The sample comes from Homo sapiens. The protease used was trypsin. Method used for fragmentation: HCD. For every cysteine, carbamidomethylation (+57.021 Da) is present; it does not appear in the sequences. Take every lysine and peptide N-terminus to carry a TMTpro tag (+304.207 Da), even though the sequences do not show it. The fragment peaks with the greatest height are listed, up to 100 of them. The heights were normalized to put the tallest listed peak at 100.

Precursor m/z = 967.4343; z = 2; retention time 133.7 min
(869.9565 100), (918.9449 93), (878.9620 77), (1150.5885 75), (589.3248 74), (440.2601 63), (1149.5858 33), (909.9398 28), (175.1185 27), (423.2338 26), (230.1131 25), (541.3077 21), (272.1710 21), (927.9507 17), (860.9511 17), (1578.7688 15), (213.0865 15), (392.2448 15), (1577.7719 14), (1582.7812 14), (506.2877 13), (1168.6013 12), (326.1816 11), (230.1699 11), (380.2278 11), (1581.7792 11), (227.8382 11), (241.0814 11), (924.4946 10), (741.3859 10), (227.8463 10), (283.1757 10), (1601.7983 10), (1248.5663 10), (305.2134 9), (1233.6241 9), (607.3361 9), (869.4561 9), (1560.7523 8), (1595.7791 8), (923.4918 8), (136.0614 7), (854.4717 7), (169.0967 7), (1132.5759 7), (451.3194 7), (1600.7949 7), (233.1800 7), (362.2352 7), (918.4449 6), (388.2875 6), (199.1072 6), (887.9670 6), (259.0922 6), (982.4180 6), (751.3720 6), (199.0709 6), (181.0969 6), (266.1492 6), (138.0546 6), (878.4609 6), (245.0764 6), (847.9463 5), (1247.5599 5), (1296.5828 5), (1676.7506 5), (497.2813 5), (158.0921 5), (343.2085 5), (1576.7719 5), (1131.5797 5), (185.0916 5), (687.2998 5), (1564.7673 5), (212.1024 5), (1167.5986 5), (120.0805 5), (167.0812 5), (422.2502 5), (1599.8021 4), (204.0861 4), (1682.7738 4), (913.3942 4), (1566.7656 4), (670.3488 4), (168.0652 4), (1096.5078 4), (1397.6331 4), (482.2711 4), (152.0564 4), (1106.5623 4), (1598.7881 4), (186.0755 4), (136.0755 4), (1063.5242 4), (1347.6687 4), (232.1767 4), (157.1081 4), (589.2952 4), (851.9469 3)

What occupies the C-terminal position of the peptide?
Arginine [R].

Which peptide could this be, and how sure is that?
{"SNT(+79.97)PES(+79.97)IAETPPAR": 0.99}

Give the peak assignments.
m/z 175.12: y1
m/z 343.21: y3
m/z 440.26: y4
m/z 541.31: y5
m/z 670.35: y6
m/z 741.39: y7
m/z 854.47: y8
m/z 1247.56: y11
m/z 392.24: b1
m/z 506.29: b2
m/z 687.30: b3
m/z 913.39: b5
m/z 157.11: y1-H2O
m/z 158.09: y1-NH3
m/z 326.18: y3-NH3
m/z 422.25: y4-H2O
m/z 423.23: y4-NH3
m/z 923.49: y9-H3PO4
m/z 1149.59: y11-H3PO4
m/z 589.32: b3-H3PO4
m/z 982.42: b6-H3PO4
m/z 918.44: precursor-H3PO4++
m/z 266.15: int(PPA)
m/z 305.21: cleaved tag